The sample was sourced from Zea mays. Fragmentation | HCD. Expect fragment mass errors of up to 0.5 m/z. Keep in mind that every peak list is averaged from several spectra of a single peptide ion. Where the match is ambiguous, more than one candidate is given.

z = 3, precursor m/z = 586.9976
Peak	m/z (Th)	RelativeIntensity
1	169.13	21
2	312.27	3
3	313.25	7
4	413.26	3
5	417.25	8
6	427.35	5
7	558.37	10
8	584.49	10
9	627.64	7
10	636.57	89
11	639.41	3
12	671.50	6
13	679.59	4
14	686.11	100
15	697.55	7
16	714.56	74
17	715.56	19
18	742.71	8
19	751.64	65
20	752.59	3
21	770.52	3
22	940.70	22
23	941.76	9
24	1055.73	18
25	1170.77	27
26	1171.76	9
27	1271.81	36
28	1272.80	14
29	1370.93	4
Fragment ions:
584.49: y5-NH3
627.64: y11-H2O++
636.57: y11++
686.11: y12++
697.55: y6-NH3
714.56: y6
715.56: y6 13C
742.71: y13-H2O++
751.64: y13++
940.70: y8
941.76: y8 13C
1055.73: y9
1170.77: y10
1171.76: y10 13C
1271.81: y11
1272.80: y11 13C
1370.93: y12
What it could be:
#1 GSLMVTDDLLLQGLRK | highly likely
Molecular formula: C76H135N21O24S; Intensity explained: 87%; Backbone bonds with an ion: 7 of 15; Stretches of unproven order: G1-L3, L11-K16